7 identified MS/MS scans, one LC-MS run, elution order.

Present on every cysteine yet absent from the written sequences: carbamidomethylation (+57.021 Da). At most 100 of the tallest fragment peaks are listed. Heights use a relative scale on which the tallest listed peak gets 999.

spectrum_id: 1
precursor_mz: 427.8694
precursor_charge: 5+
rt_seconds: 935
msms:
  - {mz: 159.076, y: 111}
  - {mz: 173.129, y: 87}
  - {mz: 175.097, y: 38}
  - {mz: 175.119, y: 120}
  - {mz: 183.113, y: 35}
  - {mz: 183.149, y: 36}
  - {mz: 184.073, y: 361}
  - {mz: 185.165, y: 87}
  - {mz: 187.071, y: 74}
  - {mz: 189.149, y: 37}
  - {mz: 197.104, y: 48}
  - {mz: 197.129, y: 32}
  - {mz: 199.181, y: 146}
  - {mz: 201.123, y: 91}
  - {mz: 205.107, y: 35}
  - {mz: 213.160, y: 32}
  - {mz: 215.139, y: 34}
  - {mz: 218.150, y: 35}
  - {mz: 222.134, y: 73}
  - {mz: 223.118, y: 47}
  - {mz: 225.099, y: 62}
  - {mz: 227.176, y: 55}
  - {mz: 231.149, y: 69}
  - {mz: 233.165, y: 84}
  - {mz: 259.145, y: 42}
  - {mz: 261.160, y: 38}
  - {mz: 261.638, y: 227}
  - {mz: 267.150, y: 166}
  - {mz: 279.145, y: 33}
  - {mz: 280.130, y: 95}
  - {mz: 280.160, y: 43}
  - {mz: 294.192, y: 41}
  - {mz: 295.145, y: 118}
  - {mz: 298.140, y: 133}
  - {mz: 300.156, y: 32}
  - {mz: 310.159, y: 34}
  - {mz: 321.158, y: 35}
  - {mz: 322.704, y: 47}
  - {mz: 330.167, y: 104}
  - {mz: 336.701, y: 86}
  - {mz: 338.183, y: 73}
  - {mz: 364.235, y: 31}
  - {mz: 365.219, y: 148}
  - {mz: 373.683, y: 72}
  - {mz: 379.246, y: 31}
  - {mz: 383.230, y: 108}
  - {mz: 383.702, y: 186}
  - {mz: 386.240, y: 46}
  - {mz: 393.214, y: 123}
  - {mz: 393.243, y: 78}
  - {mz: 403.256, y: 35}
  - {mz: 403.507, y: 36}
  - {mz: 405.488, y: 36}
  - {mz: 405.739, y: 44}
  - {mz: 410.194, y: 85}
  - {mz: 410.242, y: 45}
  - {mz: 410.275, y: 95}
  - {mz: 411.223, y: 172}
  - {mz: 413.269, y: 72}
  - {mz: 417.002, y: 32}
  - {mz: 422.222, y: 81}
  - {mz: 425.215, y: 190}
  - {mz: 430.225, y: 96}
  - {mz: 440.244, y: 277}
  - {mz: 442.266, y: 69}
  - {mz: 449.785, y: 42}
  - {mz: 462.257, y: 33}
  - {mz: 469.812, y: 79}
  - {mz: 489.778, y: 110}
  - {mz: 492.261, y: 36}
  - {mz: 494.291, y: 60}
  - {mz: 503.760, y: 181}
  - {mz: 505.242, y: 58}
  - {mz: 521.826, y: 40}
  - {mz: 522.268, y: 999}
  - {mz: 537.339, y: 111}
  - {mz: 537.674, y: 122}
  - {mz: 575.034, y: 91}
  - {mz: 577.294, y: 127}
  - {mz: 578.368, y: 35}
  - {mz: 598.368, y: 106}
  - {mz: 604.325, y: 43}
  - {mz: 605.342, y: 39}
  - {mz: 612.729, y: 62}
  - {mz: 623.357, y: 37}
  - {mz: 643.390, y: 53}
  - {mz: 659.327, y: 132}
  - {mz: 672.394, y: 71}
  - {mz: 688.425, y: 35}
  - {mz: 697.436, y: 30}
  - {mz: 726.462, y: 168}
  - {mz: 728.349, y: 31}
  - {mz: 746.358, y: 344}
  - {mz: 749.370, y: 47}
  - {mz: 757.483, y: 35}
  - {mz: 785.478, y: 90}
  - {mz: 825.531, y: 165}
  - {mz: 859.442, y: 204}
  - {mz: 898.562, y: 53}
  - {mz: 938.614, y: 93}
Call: GEILIHRPAPIIVKRPPTK, 0.90
Peak labels:
159.076 → a2
187.071 → b2
300.156 → b3
410.242 → b7²⁺
413.269 → y7²⁺
442.266 → y4
469.812 → y8²⁺
494.291 → b9²⁺
537.339 → y14³⁺
537.674 → y14³⁺ isotope
575.034 → y15³⁺
598.368 → y5
612.729 → y16³⁺
726.462 → y6
825.531 → y7
938.614 → y8

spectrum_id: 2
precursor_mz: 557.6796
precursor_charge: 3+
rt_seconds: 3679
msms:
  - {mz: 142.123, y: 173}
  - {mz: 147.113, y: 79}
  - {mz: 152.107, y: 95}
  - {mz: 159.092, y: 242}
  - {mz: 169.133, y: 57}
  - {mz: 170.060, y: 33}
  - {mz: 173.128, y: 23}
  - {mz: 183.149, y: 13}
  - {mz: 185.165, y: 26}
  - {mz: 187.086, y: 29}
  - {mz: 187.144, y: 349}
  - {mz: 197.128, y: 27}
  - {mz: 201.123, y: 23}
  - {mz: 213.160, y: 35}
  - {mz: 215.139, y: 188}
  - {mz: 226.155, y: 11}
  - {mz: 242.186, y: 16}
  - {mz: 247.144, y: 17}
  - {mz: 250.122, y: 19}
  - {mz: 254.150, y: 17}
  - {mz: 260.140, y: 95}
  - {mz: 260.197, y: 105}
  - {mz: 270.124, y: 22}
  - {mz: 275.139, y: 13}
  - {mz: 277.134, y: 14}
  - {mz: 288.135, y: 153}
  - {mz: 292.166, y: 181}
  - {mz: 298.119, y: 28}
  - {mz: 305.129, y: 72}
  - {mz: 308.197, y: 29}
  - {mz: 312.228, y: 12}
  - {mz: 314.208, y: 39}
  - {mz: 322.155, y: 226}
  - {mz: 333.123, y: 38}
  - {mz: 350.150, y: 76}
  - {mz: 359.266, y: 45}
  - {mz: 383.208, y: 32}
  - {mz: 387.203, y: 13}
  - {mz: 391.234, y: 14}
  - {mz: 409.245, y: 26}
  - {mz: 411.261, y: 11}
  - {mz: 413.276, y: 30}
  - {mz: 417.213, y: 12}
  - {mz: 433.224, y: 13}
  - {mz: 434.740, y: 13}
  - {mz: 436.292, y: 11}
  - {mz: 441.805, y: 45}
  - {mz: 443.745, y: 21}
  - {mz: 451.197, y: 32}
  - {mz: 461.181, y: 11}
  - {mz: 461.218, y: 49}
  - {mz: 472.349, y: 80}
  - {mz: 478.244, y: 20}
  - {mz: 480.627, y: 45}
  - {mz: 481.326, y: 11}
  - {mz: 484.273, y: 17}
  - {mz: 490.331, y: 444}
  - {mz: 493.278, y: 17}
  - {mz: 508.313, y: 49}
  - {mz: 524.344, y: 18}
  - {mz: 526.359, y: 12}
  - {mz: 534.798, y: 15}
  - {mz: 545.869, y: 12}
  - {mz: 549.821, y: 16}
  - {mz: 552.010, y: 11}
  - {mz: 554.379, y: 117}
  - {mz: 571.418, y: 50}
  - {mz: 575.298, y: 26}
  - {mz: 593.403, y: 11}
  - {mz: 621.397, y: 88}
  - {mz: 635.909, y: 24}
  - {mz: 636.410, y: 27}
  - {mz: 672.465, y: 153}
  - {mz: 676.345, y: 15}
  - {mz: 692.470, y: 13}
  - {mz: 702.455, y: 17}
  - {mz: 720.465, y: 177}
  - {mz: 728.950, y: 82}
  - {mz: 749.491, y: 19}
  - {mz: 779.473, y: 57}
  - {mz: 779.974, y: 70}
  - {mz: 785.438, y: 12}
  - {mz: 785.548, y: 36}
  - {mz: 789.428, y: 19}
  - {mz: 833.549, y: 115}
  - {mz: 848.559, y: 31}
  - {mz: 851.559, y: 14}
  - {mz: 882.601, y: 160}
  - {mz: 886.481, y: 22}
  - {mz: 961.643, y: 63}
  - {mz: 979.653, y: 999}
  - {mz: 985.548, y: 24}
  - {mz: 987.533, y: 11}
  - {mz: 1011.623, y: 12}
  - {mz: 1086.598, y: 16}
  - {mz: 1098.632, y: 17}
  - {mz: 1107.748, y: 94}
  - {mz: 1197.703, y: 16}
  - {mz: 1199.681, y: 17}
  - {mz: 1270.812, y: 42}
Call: LTWYKPPLTVLVIK, 0.99
Peak labels:
147.113 → y1
159.092 → imm(W)
173.128 → int(TV-CO)
185.165 → int(VL-CO)
187.144 → a2
197.128 → b2-H2O
201.123 → int(TV)
213.160 → int(VL)
215.139 → b2
226.155 → int(KP)
242.186 → y2-H2O
260.140 → int(TW-CO)
260.197 → y2
270.124 → int(TW-H2O)
288.135 → int(TW)
292.166 → int(YK)
308.197 → int(PPL)
312.228 → int(VLV)
314.208 → int(LTV)
322.155 → int(WY-CO)
350.150 → int(WY)
359.266 → y3
383.208 → b3-H2O
409.245 → int(PPLT)
411.261 → int(PLTV)
413.276 → int(TVLV)
434.740 → b7-H2O²⁺
436.292 → int(KPPL)
441.805 → y8²⁺
443.745 → b7²⁺
451.197 → int(TWY)
472.349 → y4
478.244 → int(WYK)
481.326 → y9-H2O²⁺
490.331 → y9²⁺
508.313 → int(PPLTV)
524.344 → int(PLTVL)
545.869 → y10-NH3²⁺
554.379 → y10²⁺
571.418 → y5
575.298 → int(WYKP)
621.397 → int(PPLTVL)
635.909 → y11²⁺
636.410 → y11²⁺ isotope
672.465 → y6
728.950 → y12²⁺
779.473 → y13²⁺
779.974 → y13²⁺ isotope
785.548 → y7
789.428 → b6
882.601 → y8
886.481 → b7
961.643 → y9-H2O
979.653 → y9
1107.748 → y10
1199.681 → b10
1270.812 → y11

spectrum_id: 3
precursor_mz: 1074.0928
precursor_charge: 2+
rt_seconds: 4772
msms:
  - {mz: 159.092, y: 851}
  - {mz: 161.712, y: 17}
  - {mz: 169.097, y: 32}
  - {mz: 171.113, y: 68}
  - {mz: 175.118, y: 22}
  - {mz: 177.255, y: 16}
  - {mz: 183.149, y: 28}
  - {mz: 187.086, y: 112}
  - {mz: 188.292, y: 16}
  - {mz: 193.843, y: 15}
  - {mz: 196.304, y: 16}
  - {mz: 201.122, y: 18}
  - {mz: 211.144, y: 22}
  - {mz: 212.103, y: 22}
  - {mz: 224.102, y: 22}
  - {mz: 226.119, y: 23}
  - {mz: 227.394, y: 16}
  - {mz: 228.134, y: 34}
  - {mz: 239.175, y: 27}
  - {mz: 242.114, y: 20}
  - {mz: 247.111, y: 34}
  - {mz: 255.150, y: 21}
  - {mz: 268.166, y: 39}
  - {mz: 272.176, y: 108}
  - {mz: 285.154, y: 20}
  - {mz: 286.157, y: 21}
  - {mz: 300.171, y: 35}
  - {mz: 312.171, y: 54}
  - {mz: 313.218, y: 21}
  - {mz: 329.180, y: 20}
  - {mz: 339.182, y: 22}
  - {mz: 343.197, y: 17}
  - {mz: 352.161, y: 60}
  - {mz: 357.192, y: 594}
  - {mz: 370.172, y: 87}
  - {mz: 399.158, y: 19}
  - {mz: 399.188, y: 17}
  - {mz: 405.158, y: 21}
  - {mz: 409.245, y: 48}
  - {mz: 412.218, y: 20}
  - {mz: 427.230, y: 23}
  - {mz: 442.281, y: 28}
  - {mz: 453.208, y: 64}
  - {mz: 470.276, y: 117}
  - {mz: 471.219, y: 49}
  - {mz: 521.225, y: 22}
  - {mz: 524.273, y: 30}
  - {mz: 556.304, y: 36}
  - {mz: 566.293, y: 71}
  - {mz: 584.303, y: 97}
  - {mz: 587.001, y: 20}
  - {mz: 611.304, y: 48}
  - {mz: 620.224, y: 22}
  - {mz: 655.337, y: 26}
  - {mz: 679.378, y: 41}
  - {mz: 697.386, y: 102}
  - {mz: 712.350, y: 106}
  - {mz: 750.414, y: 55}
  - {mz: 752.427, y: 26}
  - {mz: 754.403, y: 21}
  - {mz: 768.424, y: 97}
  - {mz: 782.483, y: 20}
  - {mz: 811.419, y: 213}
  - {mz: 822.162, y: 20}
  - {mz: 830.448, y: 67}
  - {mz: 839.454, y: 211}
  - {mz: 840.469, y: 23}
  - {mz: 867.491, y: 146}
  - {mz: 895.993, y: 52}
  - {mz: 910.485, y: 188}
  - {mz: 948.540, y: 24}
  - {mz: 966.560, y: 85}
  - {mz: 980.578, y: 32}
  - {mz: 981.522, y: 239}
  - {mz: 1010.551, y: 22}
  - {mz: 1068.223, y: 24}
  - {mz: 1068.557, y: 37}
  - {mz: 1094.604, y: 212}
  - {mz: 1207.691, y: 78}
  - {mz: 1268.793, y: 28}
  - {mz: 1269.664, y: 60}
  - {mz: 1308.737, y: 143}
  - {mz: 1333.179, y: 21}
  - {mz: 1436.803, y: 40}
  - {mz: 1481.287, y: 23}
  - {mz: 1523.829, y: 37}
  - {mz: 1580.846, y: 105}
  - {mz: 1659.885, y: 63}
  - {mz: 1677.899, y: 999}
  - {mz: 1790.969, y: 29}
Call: AVWLPGSQTLLAVVTSDYVK, 0.99
Peak labels:
159.092 → imm(W)
171.113 → b2
183.149 → int(LP-CO)
201.122 → int(VT)
211.144 → int(LP)
224.102 → int(PGS-H2O)
242.114 → int(PGS)
268.166 → int(LPG)
272.176 → int(WL-CO)
300.171 → int(WL)
339.182 → b3-H2O
343.197 → int(QTL)
357.192 → b3
370.172 → int(PGSQ)
409.245 → y3
442.281 → a4
470.276 → b4
471.219 → int(PGSQT)
524.273 → y4
584.303 → int(PGSQTL)
611.304 → y5
712.350 → y6
811.419 → y7
830.448 → y16-H2O²⁺
895.993 → y17²⁺
910.485 → y8
981.522 → y9
1094.604 → y10
1207.691 → y11
1308.737 → y12
1436.803 → y13
1523.829 → y14
1580.846 → y15
1659.885 → y16-H2O
1677.899 → y16
1790.969 → y17

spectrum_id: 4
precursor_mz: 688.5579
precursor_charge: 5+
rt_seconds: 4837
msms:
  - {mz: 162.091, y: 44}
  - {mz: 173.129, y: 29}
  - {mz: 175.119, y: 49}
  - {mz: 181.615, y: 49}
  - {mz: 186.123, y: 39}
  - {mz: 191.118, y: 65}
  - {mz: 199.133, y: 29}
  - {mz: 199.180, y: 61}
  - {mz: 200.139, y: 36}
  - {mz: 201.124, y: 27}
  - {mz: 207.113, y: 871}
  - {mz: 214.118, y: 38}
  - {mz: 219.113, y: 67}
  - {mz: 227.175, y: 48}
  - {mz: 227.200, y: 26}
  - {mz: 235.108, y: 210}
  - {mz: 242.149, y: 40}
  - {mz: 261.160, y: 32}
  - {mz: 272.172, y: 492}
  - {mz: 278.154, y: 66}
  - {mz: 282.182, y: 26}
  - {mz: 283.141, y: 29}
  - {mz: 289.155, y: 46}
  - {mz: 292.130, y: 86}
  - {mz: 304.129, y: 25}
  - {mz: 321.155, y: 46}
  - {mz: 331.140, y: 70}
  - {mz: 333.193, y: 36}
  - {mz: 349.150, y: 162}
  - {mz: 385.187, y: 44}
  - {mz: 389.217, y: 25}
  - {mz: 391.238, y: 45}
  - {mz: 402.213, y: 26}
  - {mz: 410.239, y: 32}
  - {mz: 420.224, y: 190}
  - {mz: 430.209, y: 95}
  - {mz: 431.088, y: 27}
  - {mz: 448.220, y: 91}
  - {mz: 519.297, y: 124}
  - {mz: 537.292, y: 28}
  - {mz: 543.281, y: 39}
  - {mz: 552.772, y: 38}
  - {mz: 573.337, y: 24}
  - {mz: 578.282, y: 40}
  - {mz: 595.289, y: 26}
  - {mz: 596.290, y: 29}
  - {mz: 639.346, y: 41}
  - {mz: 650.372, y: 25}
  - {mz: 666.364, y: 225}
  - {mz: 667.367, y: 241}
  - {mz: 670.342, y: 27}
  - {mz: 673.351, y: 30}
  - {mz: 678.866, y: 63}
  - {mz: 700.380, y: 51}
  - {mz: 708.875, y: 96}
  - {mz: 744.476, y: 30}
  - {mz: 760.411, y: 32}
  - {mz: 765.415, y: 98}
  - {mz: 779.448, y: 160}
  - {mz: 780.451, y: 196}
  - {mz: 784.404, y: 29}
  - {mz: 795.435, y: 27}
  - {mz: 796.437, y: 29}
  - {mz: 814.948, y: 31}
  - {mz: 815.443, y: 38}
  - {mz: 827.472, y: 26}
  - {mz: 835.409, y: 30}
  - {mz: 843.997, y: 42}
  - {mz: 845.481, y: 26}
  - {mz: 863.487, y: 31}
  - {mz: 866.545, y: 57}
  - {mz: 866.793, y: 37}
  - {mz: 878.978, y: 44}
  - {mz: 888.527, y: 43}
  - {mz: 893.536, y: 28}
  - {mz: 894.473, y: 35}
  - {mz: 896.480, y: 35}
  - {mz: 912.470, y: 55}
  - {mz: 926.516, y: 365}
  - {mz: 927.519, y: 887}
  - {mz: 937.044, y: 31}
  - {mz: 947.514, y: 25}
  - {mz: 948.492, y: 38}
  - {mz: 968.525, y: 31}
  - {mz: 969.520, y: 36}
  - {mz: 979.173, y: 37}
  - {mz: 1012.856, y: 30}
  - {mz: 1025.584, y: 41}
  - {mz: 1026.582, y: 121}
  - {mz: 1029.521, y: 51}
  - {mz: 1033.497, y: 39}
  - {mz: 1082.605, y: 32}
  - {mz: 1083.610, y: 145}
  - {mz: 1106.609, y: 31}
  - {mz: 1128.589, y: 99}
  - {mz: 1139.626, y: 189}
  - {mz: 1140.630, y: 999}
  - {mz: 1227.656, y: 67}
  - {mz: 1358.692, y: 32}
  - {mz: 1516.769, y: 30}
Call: AFSPTTVTTGRGTEFEGAVIALFHLMATRNDK, 0.90
Peak labels:
191.118 → a2
219.113 → b2
385.187 → b4-H2O
543.281 → y9²⁺
673.351 → y11²⁺
708.875 → y12²⁺
765.415 → y13²⁺
814.948 → y14²⁺
815.443 → y14²⁺ isotope
835.409 → y7
878.978 → y16²⁺
912.470 → b26³⁺
948.492 → y8
979.173 → y27³⁺
1012.856 → y28³⁺
Another precursor seems to contribute: SFGGVFLFGALMK/2 at m/z 687.37, with b2 235.108, y2 278.154, b3 292.130, b4 349.150, y3 391.238, b5 448.220, y5 519.297, b6 595.289, y6 666.364, y7 779.448, y8 926.516, y9 1025.584, y10 1082.605, y11 1139.626

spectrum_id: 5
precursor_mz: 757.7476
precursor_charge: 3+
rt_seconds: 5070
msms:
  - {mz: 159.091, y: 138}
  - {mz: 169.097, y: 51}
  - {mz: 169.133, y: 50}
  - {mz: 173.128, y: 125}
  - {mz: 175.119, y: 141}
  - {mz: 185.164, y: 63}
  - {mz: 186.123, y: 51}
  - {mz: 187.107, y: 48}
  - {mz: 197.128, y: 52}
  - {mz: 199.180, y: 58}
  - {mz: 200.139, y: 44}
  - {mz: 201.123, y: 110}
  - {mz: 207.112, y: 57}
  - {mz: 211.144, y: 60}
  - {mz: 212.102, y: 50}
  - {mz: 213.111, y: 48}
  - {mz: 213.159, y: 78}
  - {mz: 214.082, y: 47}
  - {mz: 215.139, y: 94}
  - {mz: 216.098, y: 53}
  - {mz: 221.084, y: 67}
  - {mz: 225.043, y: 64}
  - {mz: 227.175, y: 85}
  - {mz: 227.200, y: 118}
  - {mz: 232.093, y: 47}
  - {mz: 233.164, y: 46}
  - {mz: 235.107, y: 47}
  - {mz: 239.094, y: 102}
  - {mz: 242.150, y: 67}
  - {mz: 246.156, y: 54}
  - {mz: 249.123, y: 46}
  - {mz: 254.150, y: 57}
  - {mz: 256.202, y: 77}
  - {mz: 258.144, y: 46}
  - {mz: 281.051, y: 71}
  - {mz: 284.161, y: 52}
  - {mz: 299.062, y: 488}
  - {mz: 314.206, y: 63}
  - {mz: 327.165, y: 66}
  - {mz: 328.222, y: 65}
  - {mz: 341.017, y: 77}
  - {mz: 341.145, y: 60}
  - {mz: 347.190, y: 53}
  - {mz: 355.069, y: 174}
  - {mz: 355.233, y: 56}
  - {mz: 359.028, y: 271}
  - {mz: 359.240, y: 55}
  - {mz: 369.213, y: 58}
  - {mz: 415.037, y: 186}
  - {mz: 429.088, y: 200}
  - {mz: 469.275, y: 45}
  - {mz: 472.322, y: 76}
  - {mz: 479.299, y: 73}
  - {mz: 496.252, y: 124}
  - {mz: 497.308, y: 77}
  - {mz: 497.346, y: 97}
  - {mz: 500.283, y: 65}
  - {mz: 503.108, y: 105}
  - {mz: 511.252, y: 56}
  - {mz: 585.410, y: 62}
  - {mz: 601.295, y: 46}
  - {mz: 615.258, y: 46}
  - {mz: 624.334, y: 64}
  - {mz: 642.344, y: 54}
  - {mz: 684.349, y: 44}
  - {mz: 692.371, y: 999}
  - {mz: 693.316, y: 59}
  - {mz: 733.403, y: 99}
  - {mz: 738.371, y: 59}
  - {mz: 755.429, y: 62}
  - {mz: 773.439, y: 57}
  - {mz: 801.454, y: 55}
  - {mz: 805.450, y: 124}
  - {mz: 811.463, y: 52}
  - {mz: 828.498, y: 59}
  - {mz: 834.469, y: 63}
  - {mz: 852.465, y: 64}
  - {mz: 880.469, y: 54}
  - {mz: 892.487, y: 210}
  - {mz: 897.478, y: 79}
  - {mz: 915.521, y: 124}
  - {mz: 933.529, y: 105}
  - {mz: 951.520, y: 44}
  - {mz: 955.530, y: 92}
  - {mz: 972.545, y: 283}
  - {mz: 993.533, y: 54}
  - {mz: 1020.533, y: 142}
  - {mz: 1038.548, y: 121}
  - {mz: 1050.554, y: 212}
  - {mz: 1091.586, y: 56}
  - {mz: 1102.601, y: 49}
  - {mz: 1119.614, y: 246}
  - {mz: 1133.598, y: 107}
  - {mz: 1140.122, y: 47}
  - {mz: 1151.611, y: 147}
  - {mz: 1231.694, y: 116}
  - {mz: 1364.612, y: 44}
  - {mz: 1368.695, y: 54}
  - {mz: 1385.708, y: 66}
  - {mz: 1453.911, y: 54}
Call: SGSLTTLLLSFTGTSLPVSYAR, 0.99
Peak labels:
175.119 → y1
214.082 → b3-H2O
232.093 → b3
246.156 → y2
258.144 → int(GSL)
284.161 → int(PVS)
314.206 → int(LLS)
327.165 → b4-H2O
328.222 → int(TLL)
496.252 → y4
642.344 → b7-H2O
684.349 → y13-H2O²⁺
692.371 → y6
755.429 → b8-H2O
773.439 → b8
805.450 → y7
892.487 → y8
993.533 → y9
1050.554 → y10
1133.598 → y11-H2O
1151.611 → y11
1385.708 → y13

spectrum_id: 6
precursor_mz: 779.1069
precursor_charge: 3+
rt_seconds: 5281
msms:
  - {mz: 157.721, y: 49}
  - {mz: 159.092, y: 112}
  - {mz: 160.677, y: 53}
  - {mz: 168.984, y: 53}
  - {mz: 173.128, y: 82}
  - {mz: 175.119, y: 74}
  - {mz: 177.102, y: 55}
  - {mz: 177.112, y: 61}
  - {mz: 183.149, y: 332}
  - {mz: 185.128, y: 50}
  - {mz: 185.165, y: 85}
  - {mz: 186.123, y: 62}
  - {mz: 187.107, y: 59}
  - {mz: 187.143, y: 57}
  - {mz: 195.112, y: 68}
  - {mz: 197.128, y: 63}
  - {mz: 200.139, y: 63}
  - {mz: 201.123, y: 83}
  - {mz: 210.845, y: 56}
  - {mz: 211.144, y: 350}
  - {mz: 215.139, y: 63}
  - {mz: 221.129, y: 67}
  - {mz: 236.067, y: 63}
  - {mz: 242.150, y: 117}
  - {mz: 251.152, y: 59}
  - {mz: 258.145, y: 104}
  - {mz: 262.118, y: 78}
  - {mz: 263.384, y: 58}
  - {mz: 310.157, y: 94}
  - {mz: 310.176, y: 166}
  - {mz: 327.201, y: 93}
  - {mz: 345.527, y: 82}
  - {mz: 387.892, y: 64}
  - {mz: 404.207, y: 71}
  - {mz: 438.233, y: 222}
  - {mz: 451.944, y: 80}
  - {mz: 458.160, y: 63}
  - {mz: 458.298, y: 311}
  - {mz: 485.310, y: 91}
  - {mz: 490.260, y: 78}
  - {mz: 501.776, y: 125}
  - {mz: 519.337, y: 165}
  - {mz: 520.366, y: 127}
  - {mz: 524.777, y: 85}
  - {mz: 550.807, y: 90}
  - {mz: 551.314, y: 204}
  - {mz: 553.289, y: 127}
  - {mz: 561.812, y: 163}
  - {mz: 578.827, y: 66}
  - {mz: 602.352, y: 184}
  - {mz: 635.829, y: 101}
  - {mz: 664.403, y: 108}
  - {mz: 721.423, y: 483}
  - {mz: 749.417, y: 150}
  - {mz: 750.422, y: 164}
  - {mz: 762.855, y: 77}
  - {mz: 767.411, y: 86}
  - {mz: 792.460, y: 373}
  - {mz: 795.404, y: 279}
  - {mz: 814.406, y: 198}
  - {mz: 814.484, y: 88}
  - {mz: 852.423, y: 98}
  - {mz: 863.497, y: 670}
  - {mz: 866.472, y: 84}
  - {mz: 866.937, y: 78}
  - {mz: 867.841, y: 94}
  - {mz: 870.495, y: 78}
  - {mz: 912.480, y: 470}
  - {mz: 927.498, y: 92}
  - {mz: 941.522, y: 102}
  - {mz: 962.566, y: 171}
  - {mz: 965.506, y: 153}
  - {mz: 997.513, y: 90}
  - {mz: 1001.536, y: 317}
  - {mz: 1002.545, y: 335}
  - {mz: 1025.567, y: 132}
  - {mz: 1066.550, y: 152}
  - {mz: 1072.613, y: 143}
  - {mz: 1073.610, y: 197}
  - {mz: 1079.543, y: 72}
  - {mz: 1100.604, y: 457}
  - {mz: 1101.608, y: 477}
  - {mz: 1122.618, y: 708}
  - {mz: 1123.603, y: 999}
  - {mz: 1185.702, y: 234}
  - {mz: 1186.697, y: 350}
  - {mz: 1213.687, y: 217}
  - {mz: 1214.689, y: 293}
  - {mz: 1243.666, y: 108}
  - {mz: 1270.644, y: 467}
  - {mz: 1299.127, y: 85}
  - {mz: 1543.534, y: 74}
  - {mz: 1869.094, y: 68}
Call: FWRPLIMGVIPIYFGSPTIK, 0.90
Peak labels:
159.092 → imm(W)
458.298 → y4
490.260 → b3
550.807 → b9²⁺
561.812 → y10²⁺
602.352 → y6
749.417 → y7
912.480 → y8
927.498 → b7-NH3
1001.536 → b8
1002.545 → b8 isotope
1025.567 → y9
1072.613 → a9
1100.604 → b9
1101.608 → b9 isotope
1122.618 → y10
1185.702 → a10
1213.687 → b10
1214.689 → b10 isotope

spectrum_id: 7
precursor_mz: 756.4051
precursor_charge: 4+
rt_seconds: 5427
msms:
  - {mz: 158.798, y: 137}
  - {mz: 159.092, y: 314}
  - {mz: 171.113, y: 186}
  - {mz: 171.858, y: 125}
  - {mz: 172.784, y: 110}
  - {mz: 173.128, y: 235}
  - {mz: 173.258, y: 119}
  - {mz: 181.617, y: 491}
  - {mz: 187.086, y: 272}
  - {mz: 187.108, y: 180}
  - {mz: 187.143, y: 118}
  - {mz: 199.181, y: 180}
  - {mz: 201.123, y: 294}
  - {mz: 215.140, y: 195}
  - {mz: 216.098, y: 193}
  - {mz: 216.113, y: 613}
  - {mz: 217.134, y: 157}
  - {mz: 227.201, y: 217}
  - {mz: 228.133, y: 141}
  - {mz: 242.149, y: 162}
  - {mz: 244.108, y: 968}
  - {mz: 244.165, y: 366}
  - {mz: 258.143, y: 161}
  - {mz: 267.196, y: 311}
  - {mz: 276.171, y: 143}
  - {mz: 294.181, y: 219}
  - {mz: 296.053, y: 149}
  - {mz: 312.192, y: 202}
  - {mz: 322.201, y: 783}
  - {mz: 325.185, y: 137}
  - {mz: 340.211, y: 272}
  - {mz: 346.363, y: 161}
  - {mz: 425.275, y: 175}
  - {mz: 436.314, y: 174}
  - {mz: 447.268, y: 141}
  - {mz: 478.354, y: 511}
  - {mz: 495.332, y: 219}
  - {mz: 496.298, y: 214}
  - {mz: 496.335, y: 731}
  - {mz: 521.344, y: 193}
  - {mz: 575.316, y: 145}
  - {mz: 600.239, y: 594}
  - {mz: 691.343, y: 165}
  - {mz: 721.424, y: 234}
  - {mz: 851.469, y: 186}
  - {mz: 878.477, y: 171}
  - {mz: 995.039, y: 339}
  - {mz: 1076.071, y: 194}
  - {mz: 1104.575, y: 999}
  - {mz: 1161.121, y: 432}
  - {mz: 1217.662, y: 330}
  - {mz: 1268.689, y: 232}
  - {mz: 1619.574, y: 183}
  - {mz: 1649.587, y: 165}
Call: GWFPTLLGYSAQGLCKFGLYELFKVK, 0.90
Peak labels:
159.092 → imm(W)
216.113 → a2
244.108 → b2
294.181 → int(PTL-H2O)
312.192 → int(PTL)
425.275 → int(PTLL)
521.344 → y4
851.469 → y14²⁺
1076.071 → y18²⁺
1104.575 → y19²⁺
1161.121 → y20²⁺
1217.662 → y21²⁺

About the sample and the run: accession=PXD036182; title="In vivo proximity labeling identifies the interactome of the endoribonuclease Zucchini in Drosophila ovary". The sample was obtained from Drosophila melanogaster. Conditions of this sample: material: ovary; genotype: transgenic Zucchini-TurboID; treatment: bait: Zucchini-TurboID; extract: streptavidin-enriched biotinylated peptides. The proteins underwent trypsin digestion. Data were collected with HCD fragmentation on Orbitrap Eclipse.